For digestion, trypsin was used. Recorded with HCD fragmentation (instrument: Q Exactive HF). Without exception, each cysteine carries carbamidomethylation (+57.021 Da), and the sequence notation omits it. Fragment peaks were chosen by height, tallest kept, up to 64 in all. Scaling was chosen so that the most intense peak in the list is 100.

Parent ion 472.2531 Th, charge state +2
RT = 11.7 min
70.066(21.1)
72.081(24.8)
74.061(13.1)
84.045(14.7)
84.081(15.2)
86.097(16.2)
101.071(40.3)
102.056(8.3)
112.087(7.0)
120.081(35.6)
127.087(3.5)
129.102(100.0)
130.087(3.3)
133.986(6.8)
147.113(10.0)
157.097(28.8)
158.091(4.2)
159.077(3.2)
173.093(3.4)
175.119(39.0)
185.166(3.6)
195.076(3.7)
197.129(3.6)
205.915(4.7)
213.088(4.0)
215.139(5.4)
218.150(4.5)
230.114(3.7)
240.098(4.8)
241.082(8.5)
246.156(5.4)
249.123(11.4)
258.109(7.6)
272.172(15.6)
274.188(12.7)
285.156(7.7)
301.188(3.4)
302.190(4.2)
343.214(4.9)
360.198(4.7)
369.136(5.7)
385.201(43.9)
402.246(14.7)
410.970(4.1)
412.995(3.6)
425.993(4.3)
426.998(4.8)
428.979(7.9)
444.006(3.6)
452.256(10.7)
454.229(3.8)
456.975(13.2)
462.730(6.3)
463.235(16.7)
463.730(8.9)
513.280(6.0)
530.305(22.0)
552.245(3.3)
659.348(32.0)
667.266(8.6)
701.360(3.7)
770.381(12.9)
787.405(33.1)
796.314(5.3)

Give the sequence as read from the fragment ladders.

The precursor ion (m/z 472.2531, charge 2+) has a neutral mass of 942.492 Da.

Reading the y ions from the C-terminus, with water plus a proton (19.018) as the start:
y1 175.119: +156.101 = R
y2 274.188: +99.069 = V
y3 402.246: +128.058 = Q
y4 530.305: +128.059 = Q
y5 659.348: +129.043 = E
y6 787.405: +128.057 = Q
How far from the last y ion to MH+? 156.09 = a gap that may be R, or G + V (this step gives no order)

b series, N-terminal end first, starting from the mass of a proton (1.007):
b? 157.097: +156.090 = a gap that may be R, or G + V (this step gives no order)
b? 285.156: +128.059 = Q

Result: <156.090>QEQQVR, incomplete where a mass is shown.

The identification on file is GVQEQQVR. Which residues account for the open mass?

156.090 Da is GV, whose residues add up to 156.090.
Peptide mass: 942.488 Da (calculated).

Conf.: confident
Peaks accounted for:
a2 129.102
y6-H2O^2 385.201
Q immonium 101.071
y1 175.119
y6 787.405
y5 659.348
b2 157.097
V immonium 72.081
y4 530.305
y3 402.246
E-H2O immonium 84.045
y6-NH3 770.381
y2 274.188
E immonium 102.056
b3 285.156
internal QE 258.109
R-NH3 immonium 112.087
y4-NH3 513.280
internal QE-H2O 240.098
y1-NH3 158.091
internal QE-CO 230.114